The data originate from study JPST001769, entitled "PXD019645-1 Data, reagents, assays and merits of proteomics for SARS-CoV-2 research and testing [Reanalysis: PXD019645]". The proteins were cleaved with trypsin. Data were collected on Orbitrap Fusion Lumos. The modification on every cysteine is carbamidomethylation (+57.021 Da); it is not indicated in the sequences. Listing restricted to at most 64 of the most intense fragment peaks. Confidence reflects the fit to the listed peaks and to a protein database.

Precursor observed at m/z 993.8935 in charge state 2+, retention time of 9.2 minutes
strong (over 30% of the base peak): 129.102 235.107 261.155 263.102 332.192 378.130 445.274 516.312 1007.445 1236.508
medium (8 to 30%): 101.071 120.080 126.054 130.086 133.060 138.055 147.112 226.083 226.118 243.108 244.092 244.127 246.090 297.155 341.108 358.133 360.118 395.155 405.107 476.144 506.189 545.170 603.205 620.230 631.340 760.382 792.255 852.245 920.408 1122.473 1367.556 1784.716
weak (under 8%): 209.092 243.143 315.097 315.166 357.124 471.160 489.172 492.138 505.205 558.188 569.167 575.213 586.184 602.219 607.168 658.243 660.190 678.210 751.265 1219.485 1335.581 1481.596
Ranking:
  DFDQNMNDSCEDALANK: very high
Formula: C78H119N23O34S2 | Precursor mass error: -0.3 ppm | Intensity explained: 80% | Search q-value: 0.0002
Labelled peaks: Q immonium at 101.071, F immonium at 120.080, y1-H2O at 129.102, y1-NH3 at 130.086, y1 at 147.112, a2 at 235.107, internal QN at 243.108, y2-H2O at 243.143, internal DQ at 244.092, y2-NH3 at 244.127, internal NM at 246.090, y2 at 261.155, b2 at 263.102, y3-NH3 at 315.166, y3 at 332.192, internal DQN at 358.133, b3-H2O at 360.118, b3 at 378.130, internal CED at 405.107, y4 at 445.274, internal CEDA at 476.144, internal DQNM at 489.172, internal DSCE at 492.138, internal FDQN at 505.205, b4 at 506.189, y5 at 516.312, b5-H2O at 602.219, b5-NH3 at 603.205, b5 at 620.230, y6 at 631.340, b6 at 751.265, y7 at 760.382, y8 at 920.408, y9 at 1007.445, y10 at 1122.473, y11-NH3 at 1219.485, y11 at 1236.508, y12 at 1367.556, y13 at 1481.596